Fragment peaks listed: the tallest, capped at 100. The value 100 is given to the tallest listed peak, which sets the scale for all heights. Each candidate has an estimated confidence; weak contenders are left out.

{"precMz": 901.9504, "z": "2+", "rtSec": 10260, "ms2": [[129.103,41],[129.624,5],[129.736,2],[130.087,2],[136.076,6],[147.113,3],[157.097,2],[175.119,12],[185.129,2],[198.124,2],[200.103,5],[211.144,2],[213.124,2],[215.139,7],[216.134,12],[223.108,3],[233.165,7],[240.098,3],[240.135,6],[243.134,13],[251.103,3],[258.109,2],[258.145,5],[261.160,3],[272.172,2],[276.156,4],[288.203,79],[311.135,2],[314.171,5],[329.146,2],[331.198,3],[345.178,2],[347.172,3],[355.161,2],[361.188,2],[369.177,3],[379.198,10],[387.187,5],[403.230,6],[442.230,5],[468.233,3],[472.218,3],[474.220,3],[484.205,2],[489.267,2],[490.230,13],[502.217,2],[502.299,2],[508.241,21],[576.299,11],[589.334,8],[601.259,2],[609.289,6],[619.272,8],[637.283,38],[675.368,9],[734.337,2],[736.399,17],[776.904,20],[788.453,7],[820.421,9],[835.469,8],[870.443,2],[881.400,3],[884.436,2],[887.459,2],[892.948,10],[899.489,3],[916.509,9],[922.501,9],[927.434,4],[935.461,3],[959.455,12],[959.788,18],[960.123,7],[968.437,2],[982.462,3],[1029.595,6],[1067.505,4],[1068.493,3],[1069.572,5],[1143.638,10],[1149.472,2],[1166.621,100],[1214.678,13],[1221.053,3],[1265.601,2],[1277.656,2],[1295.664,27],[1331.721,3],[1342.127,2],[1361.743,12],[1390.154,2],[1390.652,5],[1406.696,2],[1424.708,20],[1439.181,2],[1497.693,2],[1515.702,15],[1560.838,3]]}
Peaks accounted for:
- 1166.621: y(10)
- 288.203: y(2)
- 637.283: b(5)
- 1295.664: y(11)
- 508.241: b(4)
- 1424.708: y(12)
- 776.904: y(13)++
- 736.399: y(6)
- 1515.702: b(13)
- 490.230: b(4)-H2O
- 216.134: int SK
- 175.119: y(1)
- 379.198: b(3)
- 892.948: parent-H2O++
- 922.501: y(8)
- 820.421: y(14)++
- 589.334: y(5)
- 619.272: b(5)-H2O
- 835.469: y(7)
- 403.230: y(3)
- 609.289: a(5)
- 136.076: Imm-Y
- 240.135: int KE-H2O
- 1069.572: y(9)
- 387.187: int KEE
- 258.145: int KE
- 1067.505: b(9)
- 474.220: int SKEE
- 881.400: b(7)
- 223.108: a(2)
- 369.177: int KEE-H2O
- 251.103: b(2)
- 1406.696: y(12)-H2O
- 502.299: y(4)
- 345.178: int SKE
- 1277.656: y(11)-H2O
- 361.188: b(3)-H2O
- 734.337: b(6)
- 968.437: b(8)
- 198.124: int SK-H2O
- 1497.693: b(13)-H2O
Best candidate: YSKEEPFSVFSVDIR
Chance of being right: 99%
PTMs: none
Molecular formula: C83H123N19O26
Theoretical neutral mass: 1801.8887 Da
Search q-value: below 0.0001
Protein: Probable ubiquitin carboxyl-terminal hydrolase FAF (faf, P55824)
Protein's organism: Drosophila melanogaster
Measured neutral mass: 1801.886 Da
Further peaks fit a co-eluting peptide: LEAQFANLQIVSNVEK, 2+, precursor 901.99. Ions: y(1) 147.113, b(2) 243.134, y(2) 276.156, b(3) 314.171, b(4) 442.230, y(4) 489.267, y(5) 576.299, y(6) 675.368, y(7) 788.453, b(8) 887.459, y(8) 916.509, y(9) 1029.595, y(10) 1143.638, y(11) 1214.678, y(12) 1361.743, y(14) 1560.838

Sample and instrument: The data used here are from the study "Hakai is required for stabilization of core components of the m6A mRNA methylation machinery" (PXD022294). The sample comes from Drosophila melanogaster. Conditions of this sample: strain: S2R+; material: cells; genotype: control knockdown (lacZ dsRNA). Protease for the digest: trypsin. Note that the data were acquired on Q Exactive Plus with HCD fragmentation.